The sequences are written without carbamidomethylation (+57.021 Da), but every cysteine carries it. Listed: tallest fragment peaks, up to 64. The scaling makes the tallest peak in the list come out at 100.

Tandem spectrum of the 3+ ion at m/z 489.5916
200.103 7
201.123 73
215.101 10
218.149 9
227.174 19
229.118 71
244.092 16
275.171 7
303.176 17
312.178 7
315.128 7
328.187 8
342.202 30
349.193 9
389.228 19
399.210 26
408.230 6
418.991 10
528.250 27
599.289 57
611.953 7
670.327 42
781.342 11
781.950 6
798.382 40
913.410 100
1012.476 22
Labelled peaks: 200.103 = int. QA, 201.123 = int. LD-CO, 215.101 = int. VD, 227.174 = b2, 229.118 = int. LD, 244.092 = int. DQ, 312.178 = y2, 315.128 = int. DQA, 328.187 = int. DLV, 342.202 = b3, 399.210 = y3, 528.250 = y4, 599.289 = y5, 670.327 = y6, 798.382 = y7, 913.410 = y8, 1012.476 = y9
Candidate sequences:
* ILDLVDQAAESHR - very high, 99%
Mods: none | Theoretical neutral mass: 1465.7525 Da | Matched intensity: 85% | Bond coverage: 10 of 12 | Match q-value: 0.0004 | Source protein: GTPase Der (der, B1XLH8) | Order not fixed by the main ion series: H12-R13

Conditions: Organisms in this study: Synechococcus sp. and Picosynechococcus sp. PCC 7002. Experimental condition: strain: PCC 7002; material: cells; medium: A+ medium, 37 °C, continuous light; treatment: biotin-phenol 2.5 mM 30 min then H2O2 10 mM 1 min (APEX2 labelling); extract: streptavidin enrichment of biotinylated proteins, on-bead trypsin digest. Digested with trypsin. The peptides were measured on Q Exactive HF-X. These are deconvoluted peaks, so an ion of higher charge, the precursor included, can appear at its 1+ m/z.